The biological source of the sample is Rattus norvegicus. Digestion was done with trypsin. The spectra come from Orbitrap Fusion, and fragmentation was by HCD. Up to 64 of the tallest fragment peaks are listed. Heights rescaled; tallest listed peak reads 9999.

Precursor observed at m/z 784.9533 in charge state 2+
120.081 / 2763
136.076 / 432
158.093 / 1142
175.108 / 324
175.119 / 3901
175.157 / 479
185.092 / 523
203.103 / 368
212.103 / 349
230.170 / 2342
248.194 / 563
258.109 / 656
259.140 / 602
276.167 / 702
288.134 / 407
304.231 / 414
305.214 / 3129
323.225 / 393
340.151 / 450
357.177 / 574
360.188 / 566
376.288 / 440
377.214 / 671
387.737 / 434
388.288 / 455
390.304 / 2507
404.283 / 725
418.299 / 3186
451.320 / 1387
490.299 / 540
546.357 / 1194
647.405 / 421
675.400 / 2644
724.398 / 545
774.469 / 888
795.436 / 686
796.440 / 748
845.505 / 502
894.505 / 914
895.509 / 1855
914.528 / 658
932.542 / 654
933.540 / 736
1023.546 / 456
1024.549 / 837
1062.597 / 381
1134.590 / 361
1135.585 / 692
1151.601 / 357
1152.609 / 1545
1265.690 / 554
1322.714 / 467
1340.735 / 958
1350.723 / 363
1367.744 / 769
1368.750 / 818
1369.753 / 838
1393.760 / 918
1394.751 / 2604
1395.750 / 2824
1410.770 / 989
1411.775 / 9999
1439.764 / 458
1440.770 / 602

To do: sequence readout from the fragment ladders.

The precursor has m/z 784.9533 and charge 2+, which gives a neutral mass of 1567.892 Da.

From a start of water plus a proton (19.018), the y ions read from the C-terminal end:
y1 175.119: +156.101 = R
y2 276.167: +101.048 = T
y3 377.214: +101.047 = T
y4 490.299: +113.085 = L/I
y6 724.398: +234.099 = a gap consistent with A + Y, or F + S, or H + P
y7 795.436: +71.038 = A
y8 894.505: +99.069 = V
y9 1023.546: +129.041 = E
y10 1151.601: +128.055 = Q
Subtracting the last y ion from MH+: 417.30 = L/I with the terminal +304.21

b ions read from the N-terminal end; the starting point is a proton (1.007):
b1 418.299: +417.292 = L/I with the terminal +304.21
b2 546.357: +128.058 = Q
b3 675.400: +129.043 = E
b4 774.469: +99.069 = V
b5 845.505: +71.036 = A
b6 932.542: +87.037 = S

Joining the ladders at b 932.542 and y 490.299: 147.07 = F

Peptide matched to the spectrum: (tmtpro)-LQEVASFITTR, computed mass 1567.889 Da. The mass differences alone cannot distinguish L from I.

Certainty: 99%
Assigned peaks:
175.12  y1 +R
276.17  y2 +T
377.21  y3 +T
490.30  y4 +I
724.40  y6 +SF
795.44  y7 +A
894.51  y8 +V
1023.55  y9 +E
1151.60  y10 +Q
418.30  b1 +(tmtpro)-L
546.36  b2 +Q
675.40  b3 +E
774.47  b4 +V
845.51  b5 +A
932.54  b6 +S
158.09  y1-NH3
259.14  y2-NH3
360.19  y3-NH3
914.53  b6-H2O
390.30  a1
647.41  a3
357.18  internal QEV
120.08  immonium F
305.21  intact tag
933.54  b6 M+1